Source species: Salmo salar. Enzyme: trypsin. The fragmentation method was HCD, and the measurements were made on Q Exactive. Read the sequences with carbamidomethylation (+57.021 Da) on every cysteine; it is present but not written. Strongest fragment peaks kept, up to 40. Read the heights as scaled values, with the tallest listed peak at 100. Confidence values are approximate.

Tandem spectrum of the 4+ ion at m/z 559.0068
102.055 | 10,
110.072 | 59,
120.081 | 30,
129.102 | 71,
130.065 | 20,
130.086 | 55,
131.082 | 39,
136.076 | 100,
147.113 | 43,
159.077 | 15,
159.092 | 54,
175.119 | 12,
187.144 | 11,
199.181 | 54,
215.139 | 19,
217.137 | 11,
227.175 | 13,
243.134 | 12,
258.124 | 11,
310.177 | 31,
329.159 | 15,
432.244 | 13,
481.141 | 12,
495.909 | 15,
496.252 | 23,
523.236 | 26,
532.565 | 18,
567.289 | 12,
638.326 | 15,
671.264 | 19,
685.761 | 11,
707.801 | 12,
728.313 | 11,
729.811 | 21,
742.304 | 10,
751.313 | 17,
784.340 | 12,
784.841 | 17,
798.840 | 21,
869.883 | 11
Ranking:
  LLENYVIEQCTGHAAWYK and a calcium ion in place of two protons (+37.947 Da), position not fixed by the fragments	uncertain, 40%
Observed mass: 2231.998 Da
Peak assignments:
102.055 | 10 "immonium E",
110.072 | 59 "immonium H",
120.081 | 30 "?",
129.102 | 71 "y1-H2O",
130.065 | 20 "?",
130.086 | 55 "y1-NH3",
131.082 | 39 "internal TG-CO",
136.076 | 100 "immonium Y",
147.113 | 43 "y1",
159.077 | 15 "internal TG",
159.092 | 54 "immonium W",
175.119 | 12 "?",
187.144 | 11 "?",
199.181 | 54 "a2",
215.139 | 19 "internal LE-CO",
217.137 | 11 "?",
227.175 | 13 "b2",
243.134 | 12 "internal LE",
258.124 | 11 "internal AW",
310.177 | 31 "y2",
329.159 | 15 "internal AAW",
432.244 | 13 "?",
481.141 | 12 "?",
495.909 | 15 "?",
496.252 | 23 "y3",
523.236 | 26 "?",
532.565 | 18 "?",
567.289 | 12 "y4",
638.326 | 15 "y5",
671.264 | 19 "?",
685.761 | 11 "y11-H2O^2",
707.801 | 12 "?",
728.313 | 11 "?",
729.811 | 21 "?",
742.304 | 10 "y12-H2O^2",
751.313 | 17 "y12^2",
784.340 | 12 "?",
784.841 | 17 "?",
798.840 | 21 "?",
869.883 | 11 "?"